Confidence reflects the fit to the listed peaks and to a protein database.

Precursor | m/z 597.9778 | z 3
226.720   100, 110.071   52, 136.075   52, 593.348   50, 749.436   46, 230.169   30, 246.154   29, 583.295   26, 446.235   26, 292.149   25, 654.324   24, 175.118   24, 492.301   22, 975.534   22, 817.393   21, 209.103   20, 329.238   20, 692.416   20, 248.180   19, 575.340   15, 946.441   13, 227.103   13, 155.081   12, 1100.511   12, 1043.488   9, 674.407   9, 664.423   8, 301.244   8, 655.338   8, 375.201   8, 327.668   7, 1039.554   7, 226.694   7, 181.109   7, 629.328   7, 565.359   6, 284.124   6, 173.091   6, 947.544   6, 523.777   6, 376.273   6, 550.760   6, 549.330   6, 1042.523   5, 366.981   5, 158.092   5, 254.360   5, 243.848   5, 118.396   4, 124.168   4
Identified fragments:
110.071: immonium H
136.075: immonium Y
155.081: internal-GP
158.092: y1-NH3
175.118: y1
181.109: internal-AH-CO
209.103: internal-AH
227.103: internal-PE
230.169: whole tag
246.154: y2
284.124: internal-GPE
292.149: y5^2
301.244: a1
327.668: y6^2
329.238: b1
375.201: y3
446.235: y4
492.301: b2
550.760: y10^2
565.359: a3
575.340: b3-H2O
583.295: y5
593.348: b3
654.324: y6
655.338: y6 isotope
664.423: a4
674.407: b4-H2O
692.416: b4
749.436: b5
817.393: y7
946.441: y8
947.544: a7
975.534: b7
1043.488: y9
1100.511: y10
Match: [+229.1629]-VYTVGPEYAHAEAR
Assignment confidence: firm
Chemical formula: C78[13C]4H123N20[15N]O24
Share of listed intensity explained: 78%
Bonds covered: 13 of 13
Neutral mass: 1790.912 Da
Order not fixed by the main ion series: none

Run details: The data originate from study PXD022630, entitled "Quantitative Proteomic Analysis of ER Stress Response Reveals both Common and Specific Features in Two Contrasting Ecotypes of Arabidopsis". Sample from Arabidopsis thaliana. The study compares the proteome response to endoplasmic reticulum stress, induced by tunicamycin, in seedlings of two Arabidopsis ecotypes (Col and Ler) differing in stress sensitivity, with a bzip28 bzip60 double mutant in the Col background as a further control. Untreated and treated seedlings were analysed in three biological replicates using TMT isobaric labelling, so each run holds a mix of conditions. Sample details: material: whole seedlings. Protease for the digest: trypsin. Setup: Q Exactive, HCD.